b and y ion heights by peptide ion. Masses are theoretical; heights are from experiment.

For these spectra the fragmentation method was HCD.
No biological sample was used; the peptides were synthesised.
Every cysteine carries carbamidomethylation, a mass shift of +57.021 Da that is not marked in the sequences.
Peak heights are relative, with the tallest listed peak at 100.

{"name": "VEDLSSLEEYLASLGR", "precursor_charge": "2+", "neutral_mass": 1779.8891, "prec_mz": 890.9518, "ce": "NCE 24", "mz": [1037.526, 432.257, 344.145, 503.294, 1324.674, 908.484, 1237.642, 229.118, 457.229, 232.140, 779.441, 616.378, 345.224, 175.119, 1150.610, 744.377, 544.261, 631.293], "RelativeIntensity": [100, 88, 84, 83, 66, 65, 57, 53, 50, 41, 36, 36, 33, 32, 30, 26, 25, 20], "annotation": ["y9", "y4", "b3", "y5", "y12", "y8", "y11", "b2", "b4", "y2", "y7", "y6", "y3", "y1", "y10", "b7", "b5", "b6"]}

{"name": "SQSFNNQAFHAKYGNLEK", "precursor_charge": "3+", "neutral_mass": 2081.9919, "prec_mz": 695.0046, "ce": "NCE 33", "mz": [934.458, 216.098, 817.408, 890.942, 922.499, 1059.558, 723.367, 760.386, 851.462, 303.130, 1206.627, 560.304, 147.113, 1277.664, 276.155, 639.336, 530.283, 389.239, 703.365, 603.817, 503.282, 1405.722, 461.753, 426.235], "RelativeIntensity": [100, 91, 43, 33, 30, 28, 28, 23, 21, 19, 16, 16, 16, 14, 14, 14, 11, 9, 8, 7, 5, 2, 1, 1], "annotation": ["y16^2", "b2", "y14^2", "y15^2", "y8", "y9", "y6", "y13^2", "y7", "b3", "y10", "y5", "y1", "y11", "y2", "y11^2", "y9^2", "y3", "y12^2", "y10^2", "y4", "y12", "y8^2", "y7^2"]}

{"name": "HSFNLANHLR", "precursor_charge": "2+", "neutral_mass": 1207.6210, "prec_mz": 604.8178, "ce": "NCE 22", "mz": [984.537, 225.098, 175.119, 536.288, 1071.569, 610.342, 837.469, 599.294, 539.305, 372.167, 288.203, 723.426], "RelativeIntensity": [100, 91, 86, 59, 57, 39, 35, 24, 13, 12, 11, 9], "annotation": ["y8", "b2", "y1", "y9^2", "y9", "y5", "y7", "b5", "y4", "b3", "y2", "y6"]}

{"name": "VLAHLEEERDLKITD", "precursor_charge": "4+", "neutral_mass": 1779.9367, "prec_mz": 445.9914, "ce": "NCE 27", "mz": [561.297, 523.602, 499.923, 680.851, 134.045, 235.092, 749.381, 624.309, 495.267, 213.160], "RelativeIntensity": [100, 68, 52, 30, 18, 14, 11, 10, 8, 6], "annotation": ["y14^3", "y13^3", "y12^3", "y11^2", "y1", "y2", "y12^2", "y10^2", "y8^2", "b2"]}

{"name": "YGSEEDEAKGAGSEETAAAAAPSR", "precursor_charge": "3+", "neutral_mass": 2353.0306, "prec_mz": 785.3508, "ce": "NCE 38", "mz": [643.352, 572.315, 501.278, 714.389, 359.204, 430.241, 221.092, 815.437, 175.119, 1345.634, 944.480, 308.124, 1217.576, 737.368, 681.236, 1073.522, 1288.613, 437.167, 566.209, 1160.554, 881.316, 1009.411, 770.308, 772.887, 262.151, 286.661], "RelativeIntensity": [100, 92, 82, 58, 49, 45, 44, 37, 28, 25, 18, 14, 14, 8, 7, 7, 6, 4, 4, 4, 3, 3, 3, 2, 2, 2], "annotation": ["y7", "y6", "y5", "y8", "y3", "y4", "b2", "y9", "y1", "y15", "y10", "b3", "y13", "y16^2", "b6", "y11", "y14", "b4", "b5", "y12", "b8", "b9", "b15^2", "y17^2", "y2", "y6^2"]}

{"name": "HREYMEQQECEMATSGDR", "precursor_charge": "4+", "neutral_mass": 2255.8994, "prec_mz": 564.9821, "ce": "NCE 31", "mz": [535.247, 606.284, 760.798, 616.262, 434.199, 551.740, 696.277, 487.711, 737.325, 175.119, 717.314, 347.167, 826.319, 974.415, 846.356, 586.273, 861.837, 423.682, 359.160, 866.367, 368.163, 411.177, 1102.474], "RelativeIntensity": [100, 93, 75, 65, 55, 49, 43, 41, 30, 27, 24, 24, 18, 16, 14, 11, 10, 9, 9, 7, 4, 4, 4], "annotation": ["y5", "y6", "b11^2", "b9^2", "y4", "b8^2", "b10^2", "b7^2", "y7", "y1", "b5", "y3", "b12^2", "b7", "b6", "b4", "b13^2", "b6^2", "b5^2", "y8", "b8^3", "b9^3", "b8"]}

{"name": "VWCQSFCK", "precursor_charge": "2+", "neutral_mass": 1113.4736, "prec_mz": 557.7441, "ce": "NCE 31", "mz": [829.333, 286.155, 541.244, 307.143, 1015.412, 669.302, 454.212, 147.113, 508.210, 415.170, 446.186], "RelativeIntensity": [100, 26, 22, 21, 20, 17, 12, 10, 8, 5, 5], "annotation": ["y6", "b2", "y4", "y2", "y7", "y5", "y3", "y1", "y7^2", "y6^2", "b3"]}

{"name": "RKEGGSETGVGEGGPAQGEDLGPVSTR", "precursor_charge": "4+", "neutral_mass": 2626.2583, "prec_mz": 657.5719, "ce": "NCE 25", "mz": [616.341, 651.308, 949.927, 559.320, 735.353, 799.382, 280.164, 363.199, 844.452, 1030.516, 501.254, 552.264, 729.425, 466.892, 594.286, 308.674, 827.893, 1034.980, 892.414, 633.621, 1006.980, 622.797, 434.541, 462.267, 1006.469, 490.571, 663.836, 595.278, 487.251, 276.167, 579.791, 744.363, 529.765, 973.495, 699.834, 451.720, 690.323, 175.119, 533.257, 1158.575, 365.216, 785.379, 415.534, 423.209, 813.890, 1001.501, 671.315, 692.347, 902.433, 422.730, 372.685, 515.762], "RelativeIntensity": [100, 74, 66, 62, 40, 37, 27, 20, 19, 18, 15, 15, 14, 14, 13, 13, 12, 9, 9, 9, 8, 7, 7, 7, 6, 6, 5, 5, 4, 4, 4, 4, 4, 4, 3, 3, 3, 3, 3, 3, 3, 3, 3, 2, 2, 2, 2, 2, 1, 1, 1, 1], "annotation": ["y6", "b14^2", "b20^2", "y5", "b16^2", "b17^2", "y5^2", "y3", "y8", "y10", "b10^2", "b18^3", "y7", "b15^3", "b12^2", "y6^2", "b18^2", "b22^2", "b19^2", "b20^3", "y21^2", "b13^2", "b14^3", "y4", "b21^2", "b16^3", "y13^2", "b19^3", "y9^2", "y2", "y11^2", "b7", "b11^2", "y9", "b15^2", "b9^2", "b22^3", "y1", "b17^3", "y11", "y7^2", "y16^2", "b13^3", "b8^2", "y17^2", "b10", "b21^3", "y14^2", "b9", "y8^2", "b7^2", "y10^2"]}

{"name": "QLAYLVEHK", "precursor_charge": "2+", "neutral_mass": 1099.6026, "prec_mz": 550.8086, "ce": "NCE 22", "mz": [859.467, 788.430, 625.367, 242.150, 512.283, 430.237, 284.172, 313.187, 413.214, 394.719, 147.113, 972.551, 486.779, 477.756, 476.250, 954.504, 688.403, 589.334, 817.445], "RelativeIntensity": [100, 44, 43, 43, 37, 24, 22, 22, 20, 18, 10, 10, 7, 6, 6, 5, 3, 3, 1], "annotation": ["y7", "y6", "y5", "b2", "y4", "y7^2", "y2", "b3", "y3", "y6^2", "y1", "y8", "y8^2", "b8^2", "b4", "b8", "b6", "b5", "b7"]}

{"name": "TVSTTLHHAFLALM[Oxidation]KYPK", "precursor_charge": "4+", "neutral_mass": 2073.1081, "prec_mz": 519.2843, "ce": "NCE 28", "mz": [625.338, 201.123, 244.166, 843.463, 736.398, 596.327, 866.480, 562.645, 667.868, 795.443, 682.359, 147.113, 491.267, 407.229, 535.324, 658.361, 433.744, 792.940, 490.286, 398.225, 556.636, 979.565, 640.343, 1126.633, 563.820, 893.987, 513.938, 548.283, 445.581], "RelativeIntensity": [100, 26, 21, 15, 13, 11, 9, 8, 8, 7, 7, 6, 6, 5, 5, 5, 4, 4, 4, 3, 3, 2, 2, 2, 2, 1, 1, 1, 1], "annotation": ["y16^3", "b2", "y2", "y14^2", "y12^2", "y15^3", "y7", "y14^3", "y11^2", "y6", "y5", "y1", "y12^3", "y3", "y4", "y17^3", "y7^2", "y13^2", "y8^2", "y6^2", "b15^3", "y8", "b12^2", "y9", "y9^2", "y15^2", "b14^3", "b10^2", "y11^3"]}

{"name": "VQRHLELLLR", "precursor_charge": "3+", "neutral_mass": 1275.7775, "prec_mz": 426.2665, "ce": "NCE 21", "mz": [382.214, 514.371, 521.294, 643.414, 589.362, 317.693, 401.287, 438.756, 525.333, 378.753, 261.151, 288.203, 756.498, 495.298, 175.119, 763.421, 228.134], "RelativeIntensity": [100, 89, 85, 81, 72, 56, 38, 36, 36, 29, 28, 17, 17, 15, 10, 6, 5], "annotation": ["b6^2", "y4", "b4", "y5", "y9^2", "b5^2", "y3", "b7^2", "y8^2", "y6^2", "b4^2", "y2", "y6", "b8^2", "y1", "b6", "b2"]}

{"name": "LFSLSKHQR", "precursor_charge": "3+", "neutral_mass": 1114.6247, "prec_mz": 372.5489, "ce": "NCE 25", "mz": [428.243, 501.778, 655.363, 440.236, 328.185, 384.727, 261.160, 568.331, 303.178, 175.119, 768.448, 220.622, 284.669, 855.480, 348.192], "RelativeIntensity": [100, 77, 23, 18, 15, 13, 7, 6, 5, 4, 4, 2, 2, 1, 1], "annotation": ["y7^2", "y8^2", "y5", "y3", "y5^2", "y6^2", "b2", "y4", "y2", "y1", "y6", "y3^2", "y4^2", "y7", "b3"]}